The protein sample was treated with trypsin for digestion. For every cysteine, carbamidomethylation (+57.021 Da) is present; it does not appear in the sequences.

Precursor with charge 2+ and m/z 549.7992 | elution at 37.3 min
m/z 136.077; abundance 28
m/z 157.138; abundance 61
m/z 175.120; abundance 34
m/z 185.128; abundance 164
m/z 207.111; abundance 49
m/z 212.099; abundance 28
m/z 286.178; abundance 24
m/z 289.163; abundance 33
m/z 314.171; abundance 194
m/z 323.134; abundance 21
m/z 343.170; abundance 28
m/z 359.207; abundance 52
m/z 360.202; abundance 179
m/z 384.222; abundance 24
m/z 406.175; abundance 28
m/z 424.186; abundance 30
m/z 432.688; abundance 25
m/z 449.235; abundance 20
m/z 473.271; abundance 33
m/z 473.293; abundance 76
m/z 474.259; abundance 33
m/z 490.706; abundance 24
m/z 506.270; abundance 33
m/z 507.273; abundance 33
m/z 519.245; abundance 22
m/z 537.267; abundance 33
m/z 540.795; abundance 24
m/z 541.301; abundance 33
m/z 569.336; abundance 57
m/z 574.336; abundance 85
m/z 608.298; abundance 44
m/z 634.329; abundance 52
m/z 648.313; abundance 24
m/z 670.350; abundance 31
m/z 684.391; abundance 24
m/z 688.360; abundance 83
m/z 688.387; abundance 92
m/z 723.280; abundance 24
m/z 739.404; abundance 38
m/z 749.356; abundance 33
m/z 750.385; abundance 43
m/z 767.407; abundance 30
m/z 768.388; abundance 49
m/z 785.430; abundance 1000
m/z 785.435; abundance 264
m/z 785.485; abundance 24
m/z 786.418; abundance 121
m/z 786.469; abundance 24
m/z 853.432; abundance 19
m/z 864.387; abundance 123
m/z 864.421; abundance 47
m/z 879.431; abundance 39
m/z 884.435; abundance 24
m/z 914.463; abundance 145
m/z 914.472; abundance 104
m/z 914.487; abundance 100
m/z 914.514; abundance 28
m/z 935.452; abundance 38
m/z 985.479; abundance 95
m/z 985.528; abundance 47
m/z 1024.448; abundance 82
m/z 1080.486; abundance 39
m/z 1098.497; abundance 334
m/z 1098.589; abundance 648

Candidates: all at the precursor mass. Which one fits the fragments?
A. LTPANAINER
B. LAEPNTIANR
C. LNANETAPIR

(B)

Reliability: 99%
Annotated peaks:
  175.12 y1+
  185.13 b2+
  286.18 a3+
  289.16 y2+
  314.17 b3+
  343.17 y3-NH3+
  360.20 y3+
  449.24 y8-NH3++
  473.29 y4+
  540.80 p-H2O++
  574.34 y5+
  608.30 b6-H2O+
  688.39 y6+
  739.40 b7+
  767.41 y7-H2O+
  785.43 y7+
  914.47 y8+
  985.53 y9+
  1098.59 p+